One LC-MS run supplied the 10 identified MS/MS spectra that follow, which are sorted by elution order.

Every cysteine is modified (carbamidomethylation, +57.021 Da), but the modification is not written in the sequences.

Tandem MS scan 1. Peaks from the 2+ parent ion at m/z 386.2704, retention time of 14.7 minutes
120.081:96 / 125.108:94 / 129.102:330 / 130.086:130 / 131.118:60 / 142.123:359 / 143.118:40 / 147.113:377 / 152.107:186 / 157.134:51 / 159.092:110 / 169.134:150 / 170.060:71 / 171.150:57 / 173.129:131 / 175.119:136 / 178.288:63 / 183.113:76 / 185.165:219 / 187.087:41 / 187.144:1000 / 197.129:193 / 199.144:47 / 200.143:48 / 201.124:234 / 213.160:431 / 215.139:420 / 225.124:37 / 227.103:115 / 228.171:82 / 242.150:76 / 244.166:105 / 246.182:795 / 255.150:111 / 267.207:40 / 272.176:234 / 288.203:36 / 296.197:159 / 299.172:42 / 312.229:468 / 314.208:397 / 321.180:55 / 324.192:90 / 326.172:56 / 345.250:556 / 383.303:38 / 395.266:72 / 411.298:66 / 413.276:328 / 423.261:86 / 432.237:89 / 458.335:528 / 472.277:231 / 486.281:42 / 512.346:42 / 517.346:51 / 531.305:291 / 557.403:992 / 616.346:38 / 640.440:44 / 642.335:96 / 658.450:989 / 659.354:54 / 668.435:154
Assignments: y1+ (147.113), y2+ (246.182), y3+ (345.250), y4+ (458.335), y5+ (557.403), y6+ (658.450), b2+ (215.139), b3+ (314.208), y1-H2O+ (129.102), y1-NH3+ (130.086), y2-H2O+ (228.171), y6-H2O+ (640.440), b2-H2O+ (197.129), b3-H2O+ (296.197), a2+ (187.144), int VV-CO (171.150), int TV-CO (173.129), int TV-H2O (183.113), int VI-CO (185.165), int VV (199.144), int TV (201.124), int VI (213.160), int VIV (312.229), int VIVV (411.298), int TVIV (413.276)
Rank 1: LTVIVVK (0.99)
Modified residues: none | Theoretical neutral mass: 770.5266 Da | Share of listed intensity explained: 70% | Source protein: Piwi-like protein 1 (Piwil1, Q9JMB7) | Neutral mass: 770.526 Da

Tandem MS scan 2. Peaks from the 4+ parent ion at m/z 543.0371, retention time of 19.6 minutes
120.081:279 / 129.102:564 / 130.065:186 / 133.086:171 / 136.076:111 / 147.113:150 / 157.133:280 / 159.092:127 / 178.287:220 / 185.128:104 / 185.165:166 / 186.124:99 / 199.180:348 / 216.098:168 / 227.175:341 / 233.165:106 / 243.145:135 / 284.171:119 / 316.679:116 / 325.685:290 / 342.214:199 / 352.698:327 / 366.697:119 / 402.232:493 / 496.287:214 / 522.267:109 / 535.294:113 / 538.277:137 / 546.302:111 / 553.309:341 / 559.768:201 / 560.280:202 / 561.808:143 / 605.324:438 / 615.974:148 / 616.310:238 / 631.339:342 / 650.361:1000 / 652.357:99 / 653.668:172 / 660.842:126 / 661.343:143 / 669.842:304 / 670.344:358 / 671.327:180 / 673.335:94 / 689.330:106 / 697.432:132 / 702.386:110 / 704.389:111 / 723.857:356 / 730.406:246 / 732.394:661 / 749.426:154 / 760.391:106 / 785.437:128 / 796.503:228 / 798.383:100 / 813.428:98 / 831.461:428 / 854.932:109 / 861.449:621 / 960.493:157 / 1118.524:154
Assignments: y1+ (147.113), y2+ (284.171), y5+ (553.309), y6+ (650.361), y6++ (325.685), y7+ (749.426), y10++ (496.287), y11++ (561.808), y12++ (605.324), y13++ (669.842), b4+ (546.302), b5++ (366.697), b7+ (960.493), b13++ (760.391), y1-H2O+ (129.102), y5-H2O+ (535.294), y6-H2O++ (316.679), y13-H2O++ (660.842), a2+ (233.165), int GK (186.124), int GGK (243.145), int GGKV (342.214), immonium F (120.081), immonium W (159.092), y13-H2O++ isotope (661.343), y13++ isotope (670.344)
Rank 1: FLREWVESMGGKVPPATHK (0.99)
Modified residues: none | Theoretical neutral mass: 2168.1201 Da | Share of listed intensity explained: 42% | Source protein: Hsc70-interacting protein (St13, Q99L47) | Neutral mass: 2168.119 Da

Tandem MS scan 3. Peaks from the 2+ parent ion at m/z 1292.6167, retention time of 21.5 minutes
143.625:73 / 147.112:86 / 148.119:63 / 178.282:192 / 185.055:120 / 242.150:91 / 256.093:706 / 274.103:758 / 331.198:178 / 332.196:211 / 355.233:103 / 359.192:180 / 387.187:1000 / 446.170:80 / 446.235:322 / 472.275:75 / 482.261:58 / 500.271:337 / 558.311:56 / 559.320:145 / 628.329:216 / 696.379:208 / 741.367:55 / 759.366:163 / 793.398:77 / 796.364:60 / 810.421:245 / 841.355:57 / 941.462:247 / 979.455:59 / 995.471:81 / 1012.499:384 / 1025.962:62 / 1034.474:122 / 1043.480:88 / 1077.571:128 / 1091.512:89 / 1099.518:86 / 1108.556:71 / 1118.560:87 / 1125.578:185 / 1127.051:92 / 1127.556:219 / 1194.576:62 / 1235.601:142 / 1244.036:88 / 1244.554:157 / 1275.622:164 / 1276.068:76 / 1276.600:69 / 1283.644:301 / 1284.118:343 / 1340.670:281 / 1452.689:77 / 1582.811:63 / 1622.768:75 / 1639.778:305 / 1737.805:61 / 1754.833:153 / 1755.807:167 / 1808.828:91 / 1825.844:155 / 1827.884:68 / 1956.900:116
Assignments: y1+ (147.112), y3+ (332.196), y4+ (446.235), y5+ (559.320), y6+ (696.379), y7+ (810.421), y8+ (941.462), y9+ (1012.499), y10+ (1125.578), y12+ (1340.670), y16+ (1754.833), y17+ (1825.844), y18+ (1956.900), y20++ (1099.518), b3+ (274.103), b4+ (387.187), b5+ (500.271), b6+ (628.329), b7+ (759.366), b12+ (1244.554), y7-NH3+ (793.398), y9-NH3+ (995.471), y10-NH3+ (1108.556), y15-NH3+ (1622.768), y16-NH3+ (1737.805), y17-NH3+ (1808.828), y19-NH3++ (1034.474), b2-H2O+ (185.055), b3-H2O+ (256.093), b5-H2O+ (482.261), a4+ (359.192), a5+ (472.275), int IQ (242.150), int LIQ (355.233), int QMAD (446.170)
Rank 1: DSALIQMADGNQSQLAMNHLNGQK (0.99)
Modified residues: none | Theoretical neutral mass: 2583.2170 Da | Share of listed intensity explained: 68% | Source protein: Polypyrimidine tract-binding protein 2 (Ptbp2, Q91Z31) | Neutral mass: 2583.219 Da

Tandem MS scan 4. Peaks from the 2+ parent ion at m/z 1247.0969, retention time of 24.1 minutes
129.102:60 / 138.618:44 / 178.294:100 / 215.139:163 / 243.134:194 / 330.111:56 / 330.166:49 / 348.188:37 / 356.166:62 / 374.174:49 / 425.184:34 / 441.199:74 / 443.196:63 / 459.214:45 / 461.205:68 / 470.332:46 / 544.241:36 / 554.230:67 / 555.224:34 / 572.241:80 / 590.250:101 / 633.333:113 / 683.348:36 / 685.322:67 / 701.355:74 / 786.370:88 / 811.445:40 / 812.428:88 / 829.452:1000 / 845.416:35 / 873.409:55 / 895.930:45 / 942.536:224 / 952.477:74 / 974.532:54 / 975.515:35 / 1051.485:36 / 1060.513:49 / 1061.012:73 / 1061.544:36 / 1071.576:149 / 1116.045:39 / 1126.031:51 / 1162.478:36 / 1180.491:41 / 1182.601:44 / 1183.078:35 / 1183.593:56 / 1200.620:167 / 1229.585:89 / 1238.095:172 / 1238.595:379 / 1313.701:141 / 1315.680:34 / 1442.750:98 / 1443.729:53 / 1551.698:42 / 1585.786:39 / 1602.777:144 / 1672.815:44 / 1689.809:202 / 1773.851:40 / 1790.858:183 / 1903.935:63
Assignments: y3+ (348.188), y5+ (633.333), y7+ (829.452), y8+ (942.536), y9+ (1071.576), y10+ (1200.620), y11+ (1313.701), y12+ (1442.750), y13+ (1602.777), y14+ (1689.809), y14++ (845.416), y15+ (1790.858), y15++ (895.930), y16+ (1903.935), y16++ (952.477), y18++ (1060.513), y19++ (1126.031), b2+ (243.134), b3+ (374.174), b4+ (461.205), b5+ (590.250), b10+ (1180.491), y1-H2O+ (129.102), y4-H2O+ (459.214), y7-H2O+ (811.445), y7-NH3+ (812.428), y10-H2O+ (1182.601), y10-NH3+ (1183.593), y15-NH3+ (1773.851), b3-H2O+ (356.166), b4-H2O+ (443.196), b5-H2O+ (572.241), b6-H2O+ (685.322), b7-H2O+ (786.370), b8-H2O+ (873.409), b10-H2O+ (1162.478), a2+ (215.139), p-H2O++ (1238.095), p-NH3++ (1238.595), int SEL (330.166), int PVRENS (683.348), y18++ isotope (1061.012)
Rank 1: ELMSELTSCELEEIPVRENSK (0.99)
Modified residues: only the fixed ones | Theoretical neutral mass: 2492.1775 Da | Share of listed intensity explained: 82% | Source protein: Synaptonemal complex protein 2 (Sycp2, Q9CUU3) | Neutral mass: 2492.179 Da

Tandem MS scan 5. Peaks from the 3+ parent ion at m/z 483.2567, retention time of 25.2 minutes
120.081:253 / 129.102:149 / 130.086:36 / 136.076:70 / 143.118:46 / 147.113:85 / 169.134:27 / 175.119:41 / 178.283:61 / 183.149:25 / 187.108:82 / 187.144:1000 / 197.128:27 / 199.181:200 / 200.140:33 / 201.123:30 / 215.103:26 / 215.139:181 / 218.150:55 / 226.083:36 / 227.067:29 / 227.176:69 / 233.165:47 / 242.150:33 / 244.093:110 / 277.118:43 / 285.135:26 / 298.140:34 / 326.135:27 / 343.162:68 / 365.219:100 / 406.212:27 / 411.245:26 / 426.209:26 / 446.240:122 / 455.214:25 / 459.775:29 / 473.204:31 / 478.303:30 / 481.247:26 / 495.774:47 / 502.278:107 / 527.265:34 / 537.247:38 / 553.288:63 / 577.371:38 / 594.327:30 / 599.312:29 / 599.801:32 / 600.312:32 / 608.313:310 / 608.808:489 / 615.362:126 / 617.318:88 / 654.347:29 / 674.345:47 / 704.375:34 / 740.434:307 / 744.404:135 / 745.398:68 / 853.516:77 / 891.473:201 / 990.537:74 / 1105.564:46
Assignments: y1+ (147.113), y2+ (218.150), y3+ (365.219), y4+ (502.278), y5+ (615.362), y6+ (744.404), y7+ (891.473), y7++ (446.240), y8+ (990.537), y8++ (495.774), y9+ (1105.564), y9++ (553.288), y10++ (617.318), b2+ (215.139), y1-H2O+ (129.102), y1-NH3+ (130.086), y2-H2O+ (200.140), y2-NH3+ (201.123), y10-H2O++ (608.313), y10-NH3++ (608.808), b2-H2O+ (197.128), a2+ (187.144), int DV-CO (187.108), int DV (215.103), int LQ (242.150), int QD (244.093), int FE (277.118), int HF (285.135), int QDV (343.162), int FELH (527.265), immonium F (120.081)
Rank 1: TLQDVFELHFAK (0.99)
Modified residues: none | Theoretical neutral mass: 1446.7507 Da | Share of listed intensity explained: 71% | Source protein: Bromodomain testis-specific protein (Brdt, Q91Y44) | Neutral mass: 1446.748 Da

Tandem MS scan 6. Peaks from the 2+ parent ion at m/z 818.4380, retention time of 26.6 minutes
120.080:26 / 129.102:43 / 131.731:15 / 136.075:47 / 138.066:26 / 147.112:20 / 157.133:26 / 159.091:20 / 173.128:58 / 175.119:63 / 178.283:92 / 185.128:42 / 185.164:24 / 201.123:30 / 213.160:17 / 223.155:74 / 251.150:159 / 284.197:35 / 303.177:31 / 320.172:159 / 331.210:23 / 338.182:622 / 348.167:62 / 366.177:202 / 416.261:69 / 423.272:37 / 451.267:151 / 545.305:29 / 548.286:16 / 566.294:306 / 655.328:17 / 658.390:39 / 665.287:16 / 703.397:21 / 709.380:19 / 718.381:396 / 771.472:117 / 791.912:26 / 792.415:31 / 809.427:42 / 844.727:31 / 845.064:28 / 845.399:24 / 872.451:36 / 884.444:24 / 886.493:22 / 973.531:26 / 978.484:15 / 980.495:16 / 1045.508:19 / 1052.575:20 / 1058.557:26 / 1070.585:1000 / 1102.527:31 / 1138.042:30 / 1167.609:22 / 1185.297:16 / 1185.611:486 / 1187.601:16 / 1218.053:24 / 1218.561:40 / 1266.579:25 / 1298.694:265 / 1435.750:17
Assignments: y1+ (175.119), y3+ (303.177), y4+ (416.261), y5+ (545.305), y6+ (658.390), y7+ (771.472), y8+ (886.493), y9+ (973.531), y10+ (1070.585), y11+ (1185.611), y12+ (1298.694), y13+ (1435.750), y13++ (718.381), b2+ (201.123), b3+ (338.182), b4+ (451.267), b5+ (566.294), b9+ (978.484), y10-H2O+ (1052.575), y11-H2O+ (1167.609), y13-H2O++ (709.380), b3-H2O+ (320.172), b5-H2O+ (548.286), a2+ (173.128), a4+ (423.272), p-H2O++ (809.427), int LH-CO (223.155), int LH (251.150), int HLD (366.177), int PSDILE (655.328)
Rank 1: SLHLDPSDILELGAR (0.99)
Modified residues: none | Theoretical neutral mass: 1634.8628 Da | Share of listed intensity explained: 82% | Source protein: RING finger protein 17 (Rnf17, Q99MV7) | Neutral mass: 1634.861 Da

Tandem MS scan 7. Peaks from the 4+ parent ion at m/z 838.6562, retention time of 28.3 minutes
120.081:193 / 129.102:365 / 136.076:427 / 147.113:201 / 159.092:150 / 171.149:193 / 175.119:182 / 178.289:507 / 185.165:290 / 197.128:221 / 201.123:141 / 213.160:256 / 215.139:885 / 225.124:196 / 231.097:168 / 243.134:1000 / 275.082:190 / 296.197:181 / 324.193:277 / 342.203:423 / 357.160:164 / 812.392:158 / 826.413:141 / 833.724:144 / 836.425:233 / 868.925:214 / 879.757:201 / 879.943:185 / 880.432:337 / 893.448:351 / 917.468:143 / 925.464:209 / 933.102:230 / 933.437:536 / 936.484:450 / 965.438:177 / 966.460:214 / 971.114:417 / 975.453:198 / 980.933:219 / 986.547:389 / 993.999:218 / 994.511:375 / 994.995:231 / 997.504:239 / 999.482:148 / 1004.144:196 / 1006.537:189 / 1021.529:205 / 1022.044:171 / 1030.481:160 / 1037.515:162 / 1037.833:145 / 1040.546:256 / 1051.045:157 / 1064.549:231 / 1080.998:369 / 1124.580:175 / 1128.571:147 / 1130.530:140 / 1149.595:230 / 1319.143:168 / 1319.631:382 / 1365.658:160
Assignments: y1+ (147.113), y7+ (893.448), y8+ (1006.537), y14++ (812.392), y15++ (868.925), y16++ (925.464), y17++ (993.999), y21+++ (826.413), y22++ (1319.143), y22+++ (879.757), y23+++ (933.102), y24+++ (971.114), y25+++ (1004.144), b2+ (243.134), b3+ (342.203), y1-H2O+ (129.102), b2-H2O+ (225.124), b3-H2O+ (324.193), a2+ (215.139), immonium F (120.081), y23+++ isotope (933.437)
Rank 1: ELVVNCCTEFIHLISSEANEICNKSEKK (0.90)
Modified residues: only the fixed ones | Theoretical neutral mass: 3350.5945 Da | Share of listed intensity explained: 41% | Source protein: Protein Dr1 (Dr1, Q91WV0) | Neutral mass: 3350.596 Da

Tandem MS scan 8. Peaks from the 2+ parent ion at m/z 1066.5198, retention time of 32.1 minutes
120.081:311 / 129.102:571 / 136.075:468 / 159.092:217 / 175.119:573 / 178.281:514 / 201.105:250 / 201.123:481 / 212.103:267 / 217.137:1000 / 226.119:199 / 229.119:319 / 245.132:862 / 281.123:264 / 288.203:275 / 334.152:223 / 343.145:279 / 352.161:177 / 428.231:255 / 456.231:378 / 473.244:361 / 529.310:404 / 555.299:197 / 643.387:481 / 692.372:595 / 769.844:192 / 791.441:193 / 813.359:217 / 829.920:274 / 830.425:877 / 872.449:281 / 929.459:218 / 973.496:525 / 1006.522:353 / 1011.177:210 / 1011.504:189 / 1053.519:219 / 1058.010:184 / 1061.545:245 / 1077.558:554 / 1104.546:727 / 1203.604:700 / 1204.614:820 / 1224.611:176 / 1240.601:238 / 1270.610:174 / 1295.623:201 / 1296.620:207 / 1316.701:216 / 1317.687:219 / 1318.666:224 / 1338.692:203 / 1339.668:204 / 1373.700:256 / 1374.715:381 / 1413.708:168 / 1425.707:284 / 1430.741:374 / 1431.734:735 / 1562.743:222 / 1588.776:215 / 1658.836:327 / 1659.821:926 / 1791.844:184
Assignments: y1+ (175.119), y5+ (529.310), y6+ (692.372), y7+ (791.441), y9+ (1006.522), y10+ (1077.558), y12+ (1338.692), y13+ (1425.707), y14+ (1588.776), b2+ (229.119), a2+ (201.123), p-NH3++ (1058.010), immonium F (120.081), immonium Y (136.075)
Rank 1: DIISDYSNFASQVYGPLSR (0.99)
Modified residues: none | Theoretical neutral mass: 2131.0222 Da | Share of listed intensity explained: 22% | Source protein: Cilia- and flagella-associated protein 91 (Cfap91, Q8BRC6) | Neutral mass: 2131.025 Da
Likely interfering peptide: MLLDPMGGIVMTNDGNAILR, charge 2, m/z 1066.04; its peaks: b2+ (245.132), y2+ (288.203), b4+ (473.244), y6+ (643.387), y10+ (1104.546), y12+ (1316.701), y14+ (1430.741), y16+ (1658.836)

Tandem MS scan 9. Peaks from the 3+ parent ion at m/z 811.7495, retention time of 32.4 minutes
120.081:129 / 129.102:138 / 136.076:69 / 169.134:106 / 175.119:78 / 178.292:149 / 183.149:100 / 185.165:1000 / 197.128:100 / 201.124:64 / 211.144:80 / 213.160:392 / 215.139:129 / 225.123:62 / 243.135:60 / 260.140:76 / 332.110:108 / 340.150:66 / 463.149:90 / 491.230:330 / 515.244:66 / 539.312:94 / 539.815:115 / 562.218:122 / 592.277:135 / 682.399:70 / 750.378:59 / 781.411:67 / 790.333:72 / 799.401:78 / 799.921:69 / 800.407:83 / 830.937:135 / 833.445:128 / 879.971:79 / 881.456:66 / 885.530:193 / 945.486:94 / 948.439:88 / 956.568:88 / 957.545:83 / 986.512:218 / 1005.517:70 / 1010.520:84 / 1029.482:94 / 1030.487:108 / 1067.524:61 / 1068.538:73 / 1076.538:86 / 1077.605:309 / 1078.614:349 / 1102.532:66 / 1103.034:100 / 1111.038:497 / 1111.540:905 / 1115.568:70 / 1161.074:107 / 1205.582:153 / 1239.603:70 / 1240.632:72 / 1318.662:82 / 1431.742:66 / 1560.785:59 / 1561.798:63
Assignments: y4+ (491.230), y5+ (592.277), y8+ (948.439), y9+ (1076.538), y10+ (1205.582), y11+ (1318.662), y12+ (1431.742), y13+ (1560.785), y15++ (879.971), y16++ (945.486), y18++ (1067.524), y19++ (1111.038), b2+ (213.160), b10+ (1115.568), b14++ (800.407), y1-H2O+ (129.102), y19-NH3++ (1102.532), a2+ (185.165), int SDE (332.110), int SDEM (463.149), y19-NH3++ isotope (1103.034), y19++ isotope (1111.540), y13+ isotope (1561.798)
Rank 1: LVSDEMVVELIEKNLETPSCK (0.99)
Modified residues: only the fixed ones | Theoretical neutral mass: 2432.2179 Da | Share of listed intensity explained: 52% | Source protein: Adenylate kinase 2, mitochondrial (Ak2, Q9WTP6) | Neutral mass: 2432.227 Da

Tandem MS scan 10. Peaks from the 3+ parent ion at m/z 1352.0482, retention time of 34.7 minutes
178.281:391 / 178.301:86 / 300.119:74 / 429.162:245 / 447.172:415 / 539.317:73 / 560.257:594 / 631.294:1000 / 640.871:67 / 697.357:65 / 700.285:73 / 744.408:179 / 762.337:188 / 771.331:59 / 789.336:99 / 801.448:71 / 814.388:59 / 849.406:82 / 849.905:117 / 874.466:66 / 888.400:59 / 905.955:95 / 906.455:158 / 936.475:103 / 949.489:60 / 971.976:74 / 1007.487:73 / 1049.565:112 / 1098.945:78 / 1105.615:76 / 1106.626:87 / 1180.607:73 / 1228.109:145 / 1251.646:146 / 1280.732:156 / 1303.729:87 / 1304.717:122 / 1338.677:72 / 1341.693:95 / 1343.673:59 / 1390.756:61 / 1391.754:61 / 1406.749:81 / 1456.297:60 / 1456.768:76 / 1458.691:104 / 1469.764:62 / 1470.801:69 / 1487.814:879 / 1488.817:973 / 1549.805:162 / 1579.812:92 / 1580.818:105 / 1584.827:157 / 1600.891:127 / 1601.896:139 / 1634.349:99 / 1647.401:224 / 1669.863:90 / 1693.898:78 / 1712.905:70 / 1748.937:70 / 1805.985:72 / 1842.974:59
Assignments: y4+ (539.317), y9+ (1105.615), y11+ (1303.729), y12+ (1390.756), y13+ (1487.814), y13++ (744.408), y14+ (1600.891), y26++ (1391.754), b4+ (447.172), b5+ (560.257), b6+ (631.294), b7+ (762.337), b13+ (1343.673), b14+ (1458.691), b17++ (849.406), b18++ (905.955), b31++ (1580.818), y13-NH3+ (1470.801), b3-H2O+ (300.119), b4-H2O+ (429.162), b17++ isotope (849.905), b18++ isotope (906.455), y9+ isotope (1106.626), y13+ isotope (1488.817), y14+ isotope (1601.896)
Rank 1: (ac)-TSSEIAMPGEVKADPAALMASLQLLPSPTPNLEIKYTK (0.90)
Modified residues: acetylation on the N-terminus | Theoretical neutral mass: 4053.1054 Da | Share of listed intensity explained: 61% | Source protein: Retinal dehydrogenase 2 (Aldh1a2, Q62148) | Neutral mass: 4053.123 Da

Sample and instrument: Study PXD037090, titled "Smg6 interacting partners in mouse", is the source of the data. Sample from Mus musculus. Adult mouse testis lysate in nondenaturing buffer; IP with anti-SMG6, anti-SMG7 or rabbit IgG on Dynabeads Protein G; washed; nanoLC (C18, 30 min gradient) Orbitrap MS with HCD data-dependent acquisition. Sample details: material: chromatoid body from testis; genotype: control (Smg6 floxed, Ngn3-Cre negative); extract: DDX4 immunoprecipitation (chromatoid body isolation). Proteins were digested with trypsin. Fragmentation: HCD; instrument: LTQ Orbitrap Elite.